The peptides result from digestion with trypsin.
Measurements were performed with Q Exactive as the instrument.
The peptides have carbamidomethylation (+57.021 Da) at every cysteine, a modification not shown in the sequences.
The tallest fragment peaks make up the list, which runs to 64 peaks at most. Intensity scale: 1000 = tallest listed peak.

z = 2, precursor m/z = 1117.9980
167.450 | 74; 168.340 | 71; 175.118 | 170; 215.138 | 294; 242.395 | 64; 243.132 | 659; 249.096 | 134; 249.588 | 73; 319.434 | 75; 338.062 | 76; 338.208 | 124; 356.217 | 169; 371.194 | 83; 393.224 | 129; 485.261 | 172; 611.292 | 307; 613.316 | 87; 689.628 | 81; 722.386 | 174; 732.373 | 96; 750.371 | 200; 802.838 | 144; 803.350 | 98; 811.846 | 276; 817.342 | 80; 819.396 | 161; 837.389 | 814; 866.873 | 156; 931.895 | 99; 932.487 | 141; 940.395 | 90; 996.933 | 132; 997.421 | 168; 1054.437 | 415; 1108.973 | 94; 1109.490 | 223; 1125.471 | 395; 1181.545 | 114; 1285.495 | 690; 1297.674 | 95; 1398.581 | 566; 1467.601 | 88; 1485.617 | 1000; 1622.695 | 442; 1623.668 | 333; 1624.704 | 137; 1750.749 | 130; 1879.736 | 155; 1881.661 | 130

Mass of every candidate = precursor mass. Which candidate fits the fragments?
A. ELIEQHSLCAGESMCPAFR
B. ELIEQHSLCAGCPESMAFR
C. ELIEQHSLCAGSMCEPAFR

ELIEQHSLCAGCPESMAFR, choice B.

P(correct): 99%
Peaks accounted for: y13 (1485.617) | y7 (837.389) | y11 (1285.495) | b2 (243.132) | y12 (1398.581) | y14 (1622.695) | y9 (1054.437) | y10 (1125.471) | y5 (611.292) | a2 (215.138) | y14++ (811.846) | prec-NH3++ (1109.490) | b6 (750.371) | b4 (485.261) | y1 (175.118) | b3 (356.217) | y8 (997.421) | b7-H2O (819.396) | y15-H2O++ (866.873) | y14-H2O++ (802.838) | b8-H2O (932.487) | b14 (1624.704) | y17++ (996.933) | y15 (1750.749) | y3 (393.224) | b3-H2O (338.208) | b10 (1181.545) | y16-NH3++ (931.895) | b6-H2O (732.373) | prec-H2O++ (1108.973) | y16++ (940.395) | y13-H2O (1467.601) | b5 (613.316)